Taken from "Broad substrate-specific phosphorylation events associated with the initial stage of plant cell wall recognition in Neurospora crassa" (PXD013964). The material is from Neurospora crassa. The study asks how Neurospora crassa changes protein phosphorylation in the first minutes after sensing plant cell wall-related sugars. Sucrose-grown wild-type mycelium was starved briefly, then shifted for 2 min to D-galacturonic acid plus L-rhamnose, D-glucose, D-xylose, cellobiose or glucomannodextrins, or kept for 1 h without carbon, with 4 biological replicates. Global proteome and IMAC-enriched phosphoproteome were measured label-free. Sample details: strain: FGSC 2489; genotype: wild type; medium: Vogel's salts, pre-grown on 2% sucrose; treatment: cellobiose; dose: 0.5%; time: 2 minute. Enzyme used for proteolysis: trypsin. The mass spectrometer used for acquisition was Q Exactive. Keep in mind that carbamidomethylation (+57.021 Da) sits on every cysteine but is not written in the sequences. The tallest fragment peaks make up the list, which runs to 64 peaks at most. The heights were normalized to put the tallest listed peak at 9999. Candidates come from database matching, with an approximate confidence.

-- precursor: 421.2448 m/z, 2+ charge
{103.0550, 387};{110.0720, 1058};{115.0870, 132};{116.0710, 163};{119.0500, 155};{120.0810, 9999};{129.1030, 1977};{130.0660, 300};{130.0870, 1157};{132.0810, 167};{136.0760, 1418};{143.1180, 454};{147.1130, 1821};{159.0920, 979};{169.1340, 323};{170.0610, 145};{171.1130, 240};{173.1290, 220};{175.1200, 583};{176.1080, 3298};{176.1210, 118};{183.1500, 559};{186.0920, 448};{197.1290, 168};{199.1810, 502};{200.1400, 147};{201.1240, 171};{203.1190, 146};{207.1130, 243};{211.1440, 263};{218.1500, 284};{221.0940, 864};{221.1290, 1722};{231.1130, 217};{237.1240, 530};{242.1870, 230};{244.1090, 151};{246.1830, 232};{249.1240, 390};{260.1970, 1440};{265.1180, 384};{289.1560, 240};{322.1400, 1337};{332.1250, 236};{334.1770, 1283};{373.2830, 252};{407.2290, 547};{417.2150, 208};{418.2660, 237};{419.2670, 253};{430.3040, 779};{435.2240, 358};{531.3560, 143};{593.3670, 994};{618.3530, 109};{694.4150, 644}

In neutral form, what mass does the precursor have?
The neutral mass is 840.475 Da, from (m/z − 1.00728) × 2.

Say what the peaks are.
y1+ +K = 147.1130; y2+ +I = 260.1970; y3+ +L = 373.2830; y4+ +G = 430.3040; y5+ +Y = 593.3670; y6+ +T = 694.4150; b2+ +FT = 249.1240; y1-H2O+ = 129.1030; y1-NH3+ = 130.0870; y2-H2O+ = 242.1870; b2-H2O+ = 231.1130; a2+ = 221.1290; int GL-CO = 143.1180; int GL = 171.1130; int YG = 221.0940; int TY-CO = 237.1240; int TY = 265.1180; int TYG = 322.1400; int YGL = 334.1770; int TYGL = 435.2240; F immonium = 120.0810; Y immonium = 136.0760

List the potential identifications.
FTYGLIK
P(correct): 99%
Next best: none